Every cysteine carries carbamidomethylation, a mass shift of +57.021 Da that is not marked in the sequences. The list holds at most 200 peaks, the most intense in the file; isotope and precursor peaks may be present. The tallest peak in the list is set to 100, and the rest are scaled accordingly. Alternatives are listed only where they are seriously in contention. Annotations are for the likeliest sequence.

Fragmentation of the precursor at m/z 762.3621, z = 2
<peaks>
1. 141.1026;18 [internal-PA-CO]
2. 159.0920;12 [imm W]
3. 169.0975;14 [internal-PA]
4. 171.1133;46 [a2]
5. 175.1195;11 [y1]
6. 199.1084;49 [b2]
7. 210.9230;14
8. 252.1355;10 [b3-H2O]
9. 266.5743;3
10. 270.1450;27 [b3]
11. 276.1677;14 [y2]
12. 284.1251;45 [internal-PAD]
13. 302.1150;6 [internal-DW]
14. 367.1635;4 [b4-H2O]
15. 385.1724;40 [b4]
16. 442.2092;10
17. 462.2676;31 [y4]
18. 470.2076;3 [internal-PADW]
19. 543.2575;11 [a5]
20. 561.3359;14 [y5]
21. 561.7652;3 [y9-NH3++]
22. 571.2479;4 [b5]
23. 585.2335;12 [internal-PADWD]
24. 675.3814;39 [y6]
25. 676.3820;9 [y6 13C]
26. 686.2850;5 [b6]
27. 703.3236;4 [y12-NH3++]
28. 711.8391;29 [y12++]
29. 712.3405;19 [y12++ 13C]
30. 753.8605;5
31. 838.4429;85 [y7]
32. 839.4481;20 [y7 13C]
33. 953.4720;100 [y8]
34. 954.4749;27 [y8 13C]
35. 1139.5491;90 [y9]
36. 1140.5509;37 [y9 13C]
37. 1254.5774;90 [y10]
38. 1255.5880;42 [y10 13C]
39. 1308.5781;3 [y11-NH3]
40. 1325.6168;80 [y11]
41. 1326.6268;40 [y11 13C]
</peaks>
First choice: TPADWDYNVSVTR - 0.99
Modifications: none
Elemental formula: C67H98N18O23
Theoretical neutral mass: 1522.7052 Da
Error: +2.9 ppm
Matched intensity: 97%
Backbone bonds with an ion: 11 of 12
Species: Brucella abortus
Residues whose order the peaks leave open: S10-V11

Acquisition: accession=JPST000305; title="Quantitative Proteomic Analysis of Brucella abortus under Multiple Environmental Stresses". Biological source: Brucella abortus. Recorded for this sample: strain: 104-M; material: cells. The proteins were cleaved with trypsin. The instrument in this experiment was Q Exactive.